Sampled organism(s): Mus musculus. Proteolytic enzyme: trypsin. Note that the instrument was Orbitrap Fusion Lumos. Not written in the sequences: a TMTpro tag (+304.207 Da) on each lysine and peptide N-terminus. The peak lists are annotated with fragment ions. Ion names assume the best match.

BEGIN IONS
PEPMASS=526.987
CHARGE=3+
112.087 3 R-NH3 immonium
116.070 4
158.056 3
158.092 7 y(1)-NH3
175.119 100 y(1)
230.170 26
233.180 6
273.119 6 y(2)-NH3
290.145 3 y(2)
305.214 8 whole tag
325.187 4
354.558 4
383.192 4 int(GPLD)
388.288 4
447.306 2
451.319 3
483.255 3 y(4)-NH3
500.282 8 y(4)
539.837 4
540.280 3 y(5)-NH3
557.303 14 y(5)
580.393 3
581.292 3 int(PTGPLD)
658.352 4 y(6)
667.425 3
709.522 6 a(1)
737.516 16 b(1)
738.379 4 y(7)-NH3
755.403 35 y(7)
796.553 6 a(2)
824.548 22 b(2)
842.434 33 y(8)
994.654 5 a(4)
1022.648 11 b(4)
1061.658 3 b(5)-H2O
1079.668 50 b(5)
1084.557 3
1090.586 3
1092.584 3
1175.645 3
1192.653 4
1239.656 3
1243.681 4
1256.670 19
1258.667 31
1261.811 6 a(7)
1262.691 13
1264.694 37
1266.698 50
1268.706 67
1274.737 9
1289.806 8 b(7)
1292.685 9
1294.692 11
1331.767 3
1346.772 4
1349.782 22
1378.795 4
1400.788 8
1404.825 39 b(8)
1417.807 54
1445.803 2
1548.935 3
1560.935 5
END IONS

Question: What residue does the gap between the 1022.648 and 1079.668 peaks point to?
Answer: That is a gap of 57.020, so it matches glycine (G) (residue mass 57.021).

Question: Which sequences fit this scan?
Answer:
#1 KSPTGPLDR, probability 0.99

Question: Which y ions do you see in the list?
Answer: y1, y2, y4, y5, y6, y7 and y8.